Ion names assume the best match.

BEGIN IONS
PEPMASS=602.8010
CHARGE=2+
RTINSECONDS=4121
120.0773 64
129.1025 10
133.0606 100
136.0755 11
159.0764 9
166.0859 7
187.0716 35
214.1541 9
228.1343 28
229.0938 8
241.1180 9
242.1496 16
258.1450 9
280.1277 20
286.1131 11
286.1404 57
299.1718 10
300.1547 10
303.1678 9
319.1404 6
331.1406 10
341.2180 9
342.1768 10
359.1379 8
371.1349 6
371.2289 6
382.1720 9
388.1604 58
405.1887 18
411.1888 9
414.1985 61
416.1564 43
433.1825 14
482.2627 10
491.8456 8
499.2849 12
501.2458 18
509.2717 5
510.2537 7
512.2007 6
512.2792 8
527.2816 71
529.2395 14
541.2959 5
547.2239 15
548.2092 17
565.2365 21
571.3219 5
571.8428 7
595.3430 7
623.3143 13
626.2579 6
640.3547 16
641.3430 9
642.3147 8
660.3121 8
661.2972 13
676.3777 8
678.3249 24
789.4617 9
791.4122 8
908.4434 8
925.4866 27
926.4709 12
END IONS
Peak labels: {"133.06": "y_1", "159.08": "a_2", "187.07": "b_2", "214.15": "int. QI-CO", "228.13": "int. VQ", "229.09": "int. GGN", "242.15": "int. QI", "258.15": "a_3", "280.13": "y_2", "286.11": "int. GGNG", "286.14": "b_3", "299.17": "int. AVQ", "319.14": "y_3-H2O", "341.22": "int. VQI", "342.18": "int. LGGN", "414.20": "b_4", "433.18": "y_4-H2O", "499.28": "a_5", "509.27": "b_5-H2O", "510.25": "b_5-NH3", "527.28": "b_5", "548.21": "y_6-NH3", "565.24": "y_6", "661.30": "y_7-NH3", "678.32": "y_7", "791.41": "y_8", "908.44": "b_10-NH3", "925.49": "b_10"}
First choice: DAVQILGGNGFN
Confidence: confident
PTMs: none | Formula: C52H81N15O18 | Precursor mass error: -0.8 ppm | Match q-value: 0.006 | Source protein: Medium-chain specific acyl-CoA dehydrogenase, mitochondrial (ACADM, P11310) | Observed mass: 1203.587 Da

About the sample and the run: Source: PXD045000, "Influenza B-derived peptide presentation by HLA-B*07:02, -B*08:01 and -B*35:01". Organism(s): Homo sapiens. Recorded for this sample: strain: C1R.B*07:02; material: B-lymphoblastoid cells; genotype: transfected with HLA-B*07:02; treatment: uninfected; extract: HLA class I peptides immunopurified with W6/32 antibody; fraction: pool 9. Digestion protocol: none (no protease). What were the spectra measured on? Q Exactive.